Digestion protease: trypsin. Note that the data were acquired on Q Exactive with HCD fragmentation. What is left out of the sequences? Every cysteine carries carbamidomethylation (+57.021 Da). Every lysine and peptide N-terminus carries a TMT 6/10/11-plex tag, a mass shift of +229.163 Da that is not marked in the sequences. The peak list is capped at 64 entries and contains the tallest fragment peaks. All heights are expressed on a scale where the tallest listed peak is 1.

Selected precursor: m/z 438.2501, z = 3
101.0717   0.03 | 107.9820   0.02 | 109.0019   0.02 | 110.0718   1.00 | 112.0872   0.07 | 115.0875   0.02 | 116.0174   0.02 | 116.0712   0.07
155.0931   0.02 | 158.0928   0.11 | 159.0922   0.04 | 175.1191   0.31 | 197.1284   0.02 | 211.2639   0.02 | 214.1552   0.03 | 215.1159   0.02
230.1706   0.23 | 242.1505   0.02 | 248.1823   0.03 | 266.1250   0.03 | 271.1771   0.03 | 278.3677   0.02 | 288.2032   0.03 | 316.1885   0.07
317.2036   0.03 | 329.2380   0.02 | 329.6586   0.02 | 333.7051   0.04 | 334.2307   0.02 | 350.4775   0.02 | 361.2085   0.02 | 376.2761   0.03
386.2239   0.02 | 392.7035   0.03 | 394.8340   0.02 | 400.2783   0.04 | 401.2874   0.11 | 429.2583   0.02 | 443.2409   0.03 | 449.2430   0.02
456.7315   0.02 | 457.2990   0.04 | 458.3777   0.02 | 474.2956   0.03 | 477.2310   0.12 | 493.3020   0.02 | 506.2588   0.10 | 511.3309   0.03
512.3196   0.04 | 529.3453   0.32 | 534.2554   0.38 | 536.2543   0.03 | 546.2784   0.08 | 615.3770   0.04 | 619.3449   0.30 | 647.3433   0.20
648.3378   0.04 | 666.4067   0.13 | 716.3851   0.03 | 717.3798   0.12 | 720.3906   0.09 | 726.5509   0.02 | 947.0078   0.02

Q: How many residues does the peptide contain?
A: The peptide is 9 residues long.

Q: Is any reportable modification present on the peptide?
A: No, there is none to report.

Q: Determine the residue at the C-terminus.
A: Arginine (R).

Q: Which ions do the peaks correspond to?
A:
y1 175.12
y2 288.20
y3 401.29
y4 529.35
y5 666.41
y5++ 333.71
b1 317.20
b2 477.23
b3 534.26
b4 647.34
b5++ 392.70
b6++ 456.73
y1-NH3 158.09
y2-NH3 271.18
y4-NH3 512.32
a2 449.24
a3 506.26
a4 619.34
internal QL-CO 214.16
internal QL 242.15
internal HQ 266.13
imm(Q) 101.07
imm(H) 110.07
imm(R-NH3) 112.09
tag ion 230.17

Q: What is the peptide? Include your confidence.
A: SCGLHQLLR
Est. probability: 0.99

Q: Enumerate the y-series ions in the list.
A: y1, y2, y3, y4 and y5.

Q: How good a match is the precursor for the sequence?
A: That is an error of 0.0 ppm, since the calculated m/z is 438.2501.

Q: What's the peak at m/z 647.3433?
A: Peak m/z 647.3433 -> b4: the first 4 residues (SCGL), charge 1+.